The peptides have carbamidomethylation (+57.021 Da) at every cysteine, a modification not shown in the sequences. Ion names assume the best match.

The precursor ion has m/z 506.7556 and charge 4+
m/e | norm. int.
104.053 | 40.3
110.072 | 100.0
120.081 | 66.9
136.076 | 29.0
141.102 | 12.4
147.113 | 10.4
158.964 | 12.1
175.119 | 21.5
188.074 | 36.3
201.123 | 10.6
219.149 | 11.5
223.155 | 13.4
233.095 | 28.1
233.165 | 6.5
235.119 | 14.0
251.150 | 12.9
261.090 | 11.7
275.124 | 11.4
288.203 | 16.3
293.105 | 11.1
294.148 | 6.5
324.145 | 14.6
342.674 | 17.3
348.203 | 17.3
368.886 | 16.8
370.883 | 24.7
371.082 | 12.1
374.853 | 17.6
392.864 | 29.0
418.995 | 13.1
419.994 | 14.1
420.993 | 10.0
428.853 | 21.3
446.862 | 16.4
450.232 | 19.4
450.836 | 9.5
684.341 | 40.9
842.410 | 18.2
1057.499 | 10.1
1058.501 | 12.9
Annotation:
110.07 Imm-H
120.08 Imm-F
684.34 y6
104.05 Imm-M
233.10 a2
175.12 y1
450.23 y4
842.41 y8
348.20 int. PLH
342.67 y6(2+)
235.12 int. PH
223.16 int. LH-CO
1058.50 y11+i
251.15 int. LH
261.09 b2
1057.50 y11
294.15 y5(2+)
Candidate peptides:
1) MEPLHIFVSGASAPHSTSR, probability 90%
Chemical formula: C88H138N26O27S; Precursor error: -0.6 ppm

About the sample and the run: Sample organism: Rattus norvegicus. Recorded for this sample: method: nanoLC-MS/MS, data-dependent acquisition, label-free. The peptides come from proteins digested with trypsin.